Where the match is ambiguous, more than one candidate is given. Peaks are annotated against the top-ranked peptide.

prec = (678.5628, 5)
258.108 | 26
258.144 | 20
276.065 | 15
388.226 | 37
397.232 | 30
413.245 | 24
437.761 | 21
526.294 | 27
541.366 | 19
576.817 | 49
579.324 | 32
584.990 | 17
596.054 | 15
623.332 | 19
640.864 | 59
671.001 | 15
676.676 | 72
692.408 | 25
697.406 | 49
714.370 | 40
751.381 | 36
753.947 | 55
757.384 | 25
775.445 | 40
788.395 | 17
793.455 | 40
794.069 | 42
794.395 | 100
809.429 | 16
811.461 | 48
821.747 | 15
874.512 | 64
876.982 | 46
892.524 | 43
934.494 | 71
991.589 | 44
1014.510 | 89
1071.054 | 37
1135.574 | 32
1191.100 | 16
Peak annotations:
y6 2+: 413.25
y8 2+: 526.29
y9 2+: 576.82
y10 2+: 640.86
y11 2+: 697.41
y12 2+: 753.95
y13 2+: 811.46
y14 2+: 876.98
y14 3+: 584.99
y15 2+: 934.49
y15 3+: 623.33
y16 2+: 1014.51
y16 3+: 676.68
y17 2+: 1071.05
y17 3+: 714.37
y18 2+: 1135.57
y18 3+: 757.38
b2: 258.14
b5: 579.32
b6: 692.41
b7: 793.46
b7 2+: 397.23
b8: 892.52
b9: 991.59
b7-H2O: 775.45
b7-H2O 2+: 388.23
b8-H2O: 874.51
b8-H2O 2+: 437.76
internal-QE: 258.11
internal-C[+57.0215]D: 276.07
Best match: [+57.0215]-VTLAHLTVVQELC[+57.0215]DMDLLKTPEHFPIRR
Probability correct: 0.70
Competing matches: another sequence or form, 0.30

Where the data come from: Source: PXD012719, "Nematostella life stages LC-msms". The analysed material came from Nematostella vectensis. Proteins were digested with trypsin. Which instrument and fragmentation? Q Exactive and HCD.